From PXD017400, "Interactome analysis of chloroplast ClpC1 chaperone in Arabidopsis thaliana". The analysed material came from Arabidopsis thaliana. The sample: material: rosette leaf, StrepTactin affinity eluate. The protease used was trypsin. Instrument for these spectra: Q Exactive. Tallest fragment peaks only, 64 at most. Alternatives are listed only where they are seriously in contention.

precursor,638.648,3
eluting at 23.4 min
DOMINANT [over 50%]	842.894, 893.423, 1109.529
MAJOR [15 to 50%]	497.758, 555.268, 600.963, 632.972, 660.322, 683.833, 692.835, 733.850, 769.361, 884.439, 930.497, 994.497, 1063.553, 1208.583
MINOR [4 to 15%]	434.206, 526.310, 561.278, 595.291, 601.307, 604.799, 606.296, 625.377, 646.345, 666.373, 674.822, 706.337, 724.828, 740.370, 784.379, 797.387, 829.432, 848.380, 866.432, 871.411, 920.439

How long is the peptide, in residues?
Residues: 17.

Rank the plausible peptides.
{"KTFAEEVN(+0.98)AAFRDSAEK": 0.99}

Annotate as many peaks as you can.
497.758 is y9++, 555.268 is y10++, 604.799 is y11++, 632.972 is precursor-NH3+++, 660.322 is y12-H2O++, 674.822 is b12-NH3++, 706.337 is b6+, 724.828 is y13-H2O++, 733.850 is y13++, 769.361 is y14++, 784.379 is b14++, 842.894 is y15++, 893.423 is y16++, 920.439 is b8+, 994.497 is y9+, 1109.529 is y10+, 1208.583 is y11+

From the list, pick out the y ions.
y9, y10, y11, y13, y14, y15 and y16.

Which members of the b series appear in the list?
b6, b8 and b14.

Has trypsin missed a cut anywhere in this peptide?
2 altogether: after K1 and R12.